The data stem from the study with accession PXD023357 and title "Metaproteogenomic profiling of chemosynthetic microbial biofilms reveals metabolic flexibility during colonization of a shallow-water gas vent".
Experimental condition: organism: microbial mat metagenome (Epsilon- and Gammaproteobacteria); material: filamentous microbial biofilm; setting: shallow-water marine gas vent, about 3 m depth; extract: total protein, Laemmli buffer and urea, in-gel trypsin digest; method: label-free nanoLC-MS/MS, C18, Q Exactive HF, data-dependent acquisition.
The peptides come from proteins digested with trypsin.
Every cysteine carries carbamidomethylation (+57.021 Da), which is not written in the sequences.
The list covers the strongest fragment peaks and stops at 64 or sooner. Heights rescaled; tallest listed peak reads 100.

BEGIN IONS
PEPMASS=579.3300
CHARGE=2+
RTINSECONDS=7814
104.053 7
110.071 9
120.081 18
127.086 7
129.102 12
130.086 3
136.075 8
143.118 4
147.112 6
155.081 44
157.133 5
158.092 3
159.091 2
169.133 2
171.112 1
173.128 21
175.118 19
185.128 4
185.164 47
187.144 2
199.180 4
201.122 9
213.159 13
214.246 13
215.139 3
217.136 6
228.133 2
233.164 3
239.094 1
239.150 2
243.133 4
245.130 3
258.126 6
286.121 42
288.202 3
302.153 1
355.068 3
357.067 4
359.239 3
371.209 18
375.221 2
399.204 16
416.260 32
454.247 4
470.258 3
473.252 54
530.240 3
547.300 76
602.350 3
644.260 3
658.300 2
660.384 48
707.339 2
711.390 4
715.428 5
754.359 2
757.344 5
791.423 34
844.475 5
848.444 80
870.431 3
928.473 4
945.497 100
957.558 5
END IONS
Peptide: IVPGMIMGALR (prob. 0.75) / IVPGMLMGALR (prob. 0.25)
Measured neutral mass: 1156.645 Da
What each peak is (top candidate): y1 at 175.118 | y2 at 288.202 | y3 at 359.239 | y4 at 416.260 | y5 at 547.300 | y6 at 660.384 | y7 at 791.423 | y8 at 848.444 | y9 at 945.497 | y9 2+ at 473.252 | b2 at 213.159 | y1-NH3 at 158.092 | y9-NH3 at 928.473 | a2 at 185.164 | int PG-CO at 127.086 | int PG at 155.081 | int AL-CO at 157.133 | int AL at 185.128 | int MI-CO at 217.136 | int MI at 245.130 | int PGM at 286.121 | int GMI at 302.153 | int PGMI at 399.204 | int PGMIM at 530.240 | immonium M at 104.053
Apparently also in the isolation window: DRGEDALIIYDDLTK (3+, m/z 579.63): y1 at 147.112 | b6 at 644.260 | y6 at 754.359 | b7 at 757.344 | b8 at 870.431